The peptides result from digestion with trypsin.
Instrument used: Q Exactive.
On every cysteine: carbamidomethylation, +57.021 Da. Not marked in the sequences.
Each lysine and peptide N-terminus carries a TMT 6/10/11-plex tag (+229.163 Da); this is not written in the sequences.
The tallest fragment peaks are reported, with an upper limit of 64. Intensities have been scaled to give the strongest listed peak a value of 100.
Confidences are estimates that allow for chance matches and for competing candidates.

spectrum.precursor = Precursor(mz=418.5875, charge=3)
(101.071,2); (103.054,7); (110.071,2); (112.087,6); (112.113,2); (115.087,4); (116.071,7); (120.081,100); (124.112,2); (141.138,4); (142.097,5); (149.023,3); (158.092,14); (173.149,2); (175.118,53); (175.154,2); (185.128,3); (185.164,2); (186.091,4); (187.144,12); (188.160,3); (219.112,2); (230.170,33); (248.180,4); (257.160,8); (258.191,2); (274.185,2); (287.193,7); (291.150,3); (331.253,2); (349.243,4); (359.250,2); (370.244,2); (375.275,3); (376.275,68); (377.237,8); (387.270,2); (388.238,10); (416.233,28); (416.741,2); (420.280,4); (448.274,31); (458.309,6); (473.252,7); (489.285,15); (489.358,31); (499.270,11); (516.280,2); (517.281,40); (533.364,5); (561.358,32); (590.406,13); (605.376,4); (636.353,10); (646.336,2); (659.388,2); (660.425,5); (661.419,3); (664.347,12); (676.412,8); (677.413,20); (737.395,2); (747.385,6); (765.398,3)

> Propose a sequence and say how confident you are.
* GETFTLK - almost certain

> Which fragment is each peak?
{"120.081": "imm F", "230.170": "whole tag", "287.193": "b1", "359.250": "y1-NH3", "376.275": "y1", "388.238": "a2", "416.233": "b2", "489.285": "a3", "489.358": "y2", "499.270": "b3-H2O", "517.281": "b3", "590.406": "y3", "636.353": "a4", "646.336": "b4-H2O", "664.347": "b4", "747.385": "b5-H2O", "765.398": "b5"}

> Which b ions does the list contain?
b1, b2, b3, b4 and b5.